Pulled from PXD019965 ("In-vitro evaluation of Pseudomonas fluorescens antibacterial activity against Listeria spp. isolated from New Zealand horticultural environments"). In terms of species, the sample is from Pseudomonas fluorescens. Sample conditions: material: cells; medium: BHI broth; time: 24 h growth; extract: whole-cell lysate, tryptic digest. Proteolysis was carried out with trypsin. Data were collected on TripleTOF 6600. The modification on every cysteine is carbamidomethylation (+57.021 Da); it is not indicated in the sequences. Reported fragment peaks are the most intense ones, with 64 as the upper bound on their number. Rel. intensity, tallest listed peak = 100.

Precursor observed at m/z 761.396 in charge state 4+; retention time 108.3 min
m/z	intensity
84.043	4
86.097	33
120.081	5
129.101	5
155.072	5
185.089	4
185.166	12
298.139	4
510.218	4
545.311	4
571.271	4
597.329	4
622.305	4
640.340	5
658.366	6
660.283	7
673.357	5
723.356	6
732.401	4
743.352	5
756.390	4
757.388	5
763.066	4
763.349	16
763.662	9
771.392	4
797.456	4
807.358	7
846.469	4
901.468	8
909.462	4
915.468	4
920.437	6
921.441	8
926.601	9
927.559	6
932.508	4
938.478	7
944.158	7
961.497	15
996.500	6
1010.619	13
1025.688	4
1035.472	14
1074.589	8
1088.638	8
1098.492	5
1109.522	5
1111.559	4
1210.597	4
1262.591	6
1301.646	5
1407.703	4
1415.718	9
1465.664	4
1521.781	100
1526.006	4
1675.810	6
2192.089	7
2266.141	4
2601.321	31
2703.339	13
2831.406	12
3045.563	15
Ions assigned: 660.283 [y5], 807.358 [y6], 920.437 [y7], 1035.472 [y8], 1262.591 [y11], 2601.321 [y24], 1415.718 [y26 2+], 921.441 [y17-NH3 2+], 185.166 [a2], 1521.781 [p 2+], 84.043 [imm. E-H2O], 86.097 [imm. L/I], 120.081 [imm. F]
Candidate peptides:
1) LVQTPQALGEFLAPLSDAGVDIFHCSTR	good, 90%
Molecular formula: C135H212N36O42S; Matched intensity: 43%; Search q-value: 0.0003; Protein's organism: Pseudomonas fluorescens; Measured neutral mass: 3041.555 Da; Residues the ladder does not order: L1-V2, Q3-T4, P5-D17, A18-V20, H24-R28